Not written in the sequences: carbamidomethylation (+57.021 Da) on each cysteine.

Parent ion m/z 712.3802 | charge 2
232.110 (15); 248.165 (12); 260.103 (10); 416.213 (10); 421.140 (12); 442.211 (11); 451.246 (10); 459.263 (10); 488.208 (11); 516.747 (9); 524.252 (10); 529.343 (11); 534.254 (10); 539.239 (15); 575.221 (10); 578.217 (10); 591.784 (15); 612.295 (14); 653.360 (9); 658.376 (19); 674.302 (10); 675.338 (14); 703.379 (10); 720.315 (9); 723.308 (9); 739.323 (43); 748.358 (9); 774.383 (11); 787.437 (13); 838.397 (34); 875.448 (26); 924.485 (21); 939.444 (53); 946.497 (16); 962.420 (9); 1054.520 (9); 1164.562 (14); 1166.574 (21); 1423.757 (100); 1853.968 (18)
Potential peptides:
  KLEEHEEALLGR (probable)
Elemental formula: C61H102N18O21
Theoretical neutral mass: 1422.7467 Da
Mass error: -0.6 ppm
Bonds covered: 5 of 11
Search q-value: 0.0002
Organism: Mus musculus
Order not fixed by the main ion series: K1-L2, A8-R12
Annotated peaks:
  529.343 y(5)
  591.784 y(10)²⁺
  658.376 y(6)
  703.379 prec-H2O²⁺
  748.358 b(6)-H2O
  787.437 y(7)
  924.485 y(8)
  1164.562 y(10)-H2O

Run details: Taxonomy: Mus musculus. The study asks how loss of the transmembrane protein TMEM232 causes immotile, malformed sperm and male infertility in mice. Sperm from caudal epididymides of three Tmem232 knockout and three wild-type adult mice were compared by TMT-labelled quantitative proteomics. Experimental condition: material: sperm from caudal epididymis; time: 8 weeks old; multiplexed genotypes: Tmem232 knockout and wild type. The protein sample was treated with trypsin for digestion. Mass spectrometer: timsTOF Pro. Fragment peaks have been charge-reduced to 1+ wherever their charge could be determined.